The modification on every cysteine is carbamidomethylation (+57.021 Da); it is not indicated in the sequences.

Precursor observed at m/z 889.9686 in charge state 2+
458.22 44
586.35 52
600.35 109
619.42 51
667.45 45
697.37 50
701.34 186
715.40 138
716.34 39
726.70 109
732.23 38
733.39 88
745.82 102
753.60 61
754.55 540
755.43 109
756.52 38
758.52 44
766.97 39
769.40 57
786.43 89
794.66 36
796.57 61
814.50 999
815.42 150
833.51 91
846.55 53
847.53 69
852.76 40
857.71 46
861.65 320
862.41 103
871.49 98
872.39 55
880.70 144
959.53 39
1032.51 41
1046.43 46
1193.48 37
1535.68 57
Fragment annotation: 458.22 y(4) | 586.35 y(5) | 715.40 y(6)-H2O | 732.23 b(6)-NH3 | 733.39 y(6) | 846.55 y(7) | 880.70 precursor-H2O^2 | 959.53 y(8) | 1046.43 b(9) | 1193.48 b(10)
Likeliest peptide: DCCILSALLFQGLLR [fairly confident]
PTMs: only the fixed ones
Formula: C78H131N21O22S2
Monoisotopic mass: 1777.9219 Da
Bond coverage: 5 of 14
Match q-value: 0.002
Neutral mass: 1777.923 Da
Termini: one end was not made by the enzyme
Order taken from the database: D1-A7, G12-R15

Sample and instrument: Sample details: run type: standard; material: synthetic tryptic peptide pool. The spectra come from Orbitrap Fusion ETD, and fragmentation was by CID. Fragment m/z values are accurate only to about 0.5. Origin: chemical peptide synthesis.